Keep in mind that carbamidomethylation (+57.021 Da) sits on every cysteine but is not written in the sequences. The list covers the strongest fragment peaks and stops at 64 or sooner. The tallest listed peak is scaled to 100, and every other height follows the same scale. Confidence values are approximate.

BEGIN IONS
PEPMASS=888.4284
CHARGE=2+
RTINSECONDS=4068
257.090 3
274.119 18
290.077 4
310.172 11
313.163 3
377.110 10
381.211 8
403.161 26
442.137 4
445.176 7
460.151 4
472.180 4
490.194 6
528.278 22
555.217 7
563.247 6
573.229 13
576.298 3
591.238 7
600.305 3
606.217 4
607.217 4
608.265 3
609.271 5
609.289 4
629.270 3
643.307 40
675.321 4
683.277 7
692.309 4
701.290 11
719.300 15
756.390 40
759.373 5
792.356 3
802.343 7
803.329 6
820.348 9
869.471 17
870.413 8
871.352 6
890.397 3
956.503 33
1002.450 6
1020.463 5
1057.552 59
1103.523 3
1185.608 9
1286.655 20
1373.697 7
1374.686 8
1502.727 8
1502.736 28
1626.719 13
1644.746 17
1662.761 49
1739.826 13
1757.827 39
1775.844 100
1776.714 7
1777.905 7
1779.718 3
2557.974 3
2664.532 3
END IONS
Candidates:
1. ICESTQTSIIDFAYK, probability 0.99
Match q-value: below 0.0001 | Measured neutral mass: 1774.842 Da | Order not fixed by the main ion series: Y14-K15
Assignments: 310.172 is y(2) | 381.211 is y(3) | 528.278 is y(4) | 643.307 is y(5) | 756.390 is y(6) | 869.471 is y(7) | 956.503 is y(8) | 1057.552 is y(9) | 1185.608 is y(10) | 1286.655 is y(11) | 1373.697 is y(12) | 1502.736 is y(13) | 1662.761 is y(14) | 274.119 is b(2) | 403.161 is b(3) | 490.194 is b(4) | 591.238 is b(5) | 719.300 is b(6) | 820.348 is b(7) | 1020.463 is b(9) | 1644.746 is y(14)-H2O | 472.180 is b(4)-H2O | 573.229 is b(5)-H2O | 701.290 is b(6)-H2O | 802.343 is b(7)-H2O | 803.329 is b(7)-NH3 | 1002.450 is b(9)-H2O | 563.247 is a(5) | 792.356 is a(7) | 1775.844 is p | 290.077 is internal-CE | 377.110 is internal-CES

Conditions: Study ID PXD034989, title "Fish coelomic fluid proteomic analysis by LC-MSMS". The study characterises the proteome of rainbow trout coelomic fluid and looks for proteins that explain why salmonid eggs stay viable after ovulation. Coelomic fluid from three salmonid species was compared with ovarian fluid from non-salmonid fishes. Rainbow trout coelomic fluid was also fractionated by gel filtration and anion exchange, and the fractions that preserved egg viability were analysed. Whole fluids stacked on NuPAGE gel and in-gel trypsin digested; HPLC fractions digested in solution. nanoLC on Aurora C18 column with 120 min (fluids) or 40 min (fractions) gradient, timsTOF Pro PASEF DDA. Proteins were cut into peptides with trypsin. The instrument in this experiment was timsTOF Pro.